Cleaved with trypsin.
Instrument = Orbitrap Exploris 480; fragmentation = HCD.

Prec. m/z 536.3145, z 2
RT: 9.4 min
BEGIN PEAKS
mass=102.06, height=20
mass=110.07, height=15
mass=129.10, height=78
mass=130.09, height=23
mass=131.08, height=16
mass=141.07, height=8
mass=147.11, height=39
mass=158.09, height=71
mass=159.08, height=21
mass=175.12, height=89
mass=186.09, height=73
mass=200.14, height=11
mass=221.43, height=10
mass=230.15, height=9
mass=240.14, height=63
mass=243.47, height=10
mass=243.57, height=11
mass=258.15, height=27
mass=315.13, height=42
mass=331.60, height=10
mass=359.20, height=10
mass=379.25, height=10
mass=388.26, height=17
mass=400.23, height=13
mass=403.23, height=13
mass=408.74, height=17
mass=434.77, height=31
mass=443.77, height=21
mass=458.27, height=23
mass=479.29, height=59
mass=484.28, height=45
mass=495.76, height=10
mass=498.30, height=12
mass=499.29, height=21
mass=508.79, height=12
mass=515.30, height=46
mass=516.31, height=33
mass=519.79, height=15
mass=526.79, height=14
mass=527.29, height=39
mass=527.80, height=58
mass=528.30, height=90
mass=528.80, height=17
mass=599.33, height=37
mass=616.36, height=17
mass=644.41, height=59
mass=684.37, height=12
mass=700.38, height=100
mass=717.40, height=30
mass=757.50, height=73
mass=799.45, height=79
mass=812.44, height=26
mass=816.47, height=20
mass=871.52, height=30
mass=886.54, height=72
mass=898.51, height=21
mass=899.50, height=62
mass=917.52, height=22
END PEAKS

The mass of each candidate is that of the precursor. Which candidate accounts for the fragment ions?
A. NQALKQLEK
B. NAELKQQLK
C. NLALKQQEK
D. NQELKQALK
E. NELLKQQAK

Option B. Ion types: b and y; matched: 2 for A, 13 for B, 2 for C, 4 for D and 2 for E.

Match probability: 99%
Identified fragments: imm(E) = 102.06; y1-H2O = 129.10; y1-NH3 = 130.09; y1 = 147.11; a2 = 158.09; b2 = 186.09; b3 = 315.13; y6++ = 379.25; y3 = 388.26; y7-H2O++ = 434.77; y7++ = 443.77; y8++ = 479.29; y4-H2O = 498.30; y4-NH3 = 499.29; y4 = 516.31; p-NH3++ = 527.80; y5 = 644.41; b6 = 684.37; y6 = 757.50; b7 = 812.44; y7 = 886.54
Probable co-eluting peptide: GTVVTGRVER, 2+, precursor 537.31. Ions: b2 = 159.08; y1 = 175.12; b3 = 258.15; y3 = 403.23; y5 = 616.36; y6 = 717.40; y7 = 816.47; b9 = 899.50